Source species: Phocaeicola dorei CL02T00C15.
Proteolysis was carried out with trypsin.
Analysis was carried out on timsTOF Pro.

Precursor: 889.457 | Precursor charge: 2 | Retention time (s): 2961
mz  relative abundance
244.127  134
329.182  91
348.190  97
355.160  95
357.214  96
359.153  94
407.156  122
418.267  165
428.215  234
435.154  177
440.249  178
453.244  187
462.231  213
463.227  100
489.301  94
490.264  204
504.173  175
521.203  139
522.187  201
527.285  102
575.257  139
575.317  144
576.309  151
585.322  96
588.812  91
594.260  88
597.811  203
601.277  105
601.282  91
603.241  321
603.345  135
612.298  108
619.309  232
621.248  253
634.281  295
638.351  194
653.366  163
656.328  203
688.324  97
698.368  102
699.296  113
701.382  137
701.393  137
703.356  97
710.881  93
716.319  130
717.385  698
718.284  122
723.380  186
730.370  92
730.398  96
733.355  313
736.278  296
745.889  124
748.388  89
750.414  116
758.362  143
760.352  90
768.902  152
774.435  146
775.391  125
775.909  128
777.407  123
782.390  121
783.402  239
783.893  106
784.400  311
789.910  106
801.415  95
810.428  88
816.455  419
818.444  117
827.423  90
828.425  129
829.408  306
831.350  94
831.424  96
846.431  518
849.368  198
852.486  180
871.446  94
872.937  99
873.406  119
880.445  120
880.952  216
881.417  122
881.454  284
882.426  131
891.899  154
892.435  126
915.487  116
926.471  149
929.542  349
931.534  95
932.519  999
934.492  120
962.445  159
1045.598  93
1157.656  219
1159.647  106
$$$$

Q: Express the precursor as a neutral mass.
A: 1776.899 Da, where the mass equals 2 times (m/z − 1.00728).

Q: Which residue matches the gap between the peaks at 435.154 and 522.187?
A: Here the gap is 87.033, a match for serine (S) with its residue mass of 87.032.

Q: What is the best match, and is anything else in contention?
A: DDFGSVDILVNNAGITK
Estimated confidence: confident
Alternative assignments: none in contention

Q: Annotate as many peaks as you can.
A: {"418.267": "y4", "489.301": "y5 +A", "603.345": "y6 +N", "717.385": "y7 +N", "816.455": "y8 +V", "929.542": "y9 +L", "1157.656": "y11 +DI", "774.435": "y15++", "435.154": "b4", "522.187": "b5 +S", "621.248": "b6 +V", "736.278": "b7 +D", "849.368": "b8 +I", "962.445": "b9 +L", "504.173": "b5-H2O", "603.241": "b6-H2O", "831.350": "b8-H2O", "407.156": "a4", "880.445": "precursor-H2O++", "880.952": "precursor-NH3++", "244.127": "GSV internal", "359.153": "GSVD internal", "881.454": "precursor-NH3++ 13C"}

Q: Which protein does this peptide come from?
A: 3-oxoacyl-[acyl-carrier-protein] reductase (fabG, A0A076IUR5), residues 80 to 96.

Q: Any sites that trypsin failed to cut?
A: Zero missed sites.

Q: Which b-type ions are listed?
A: b4, b5, b6, b7, b8 and b9.

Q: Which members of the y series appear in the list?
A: y4, y5, y6, y7, y8, y9, y11 and y15.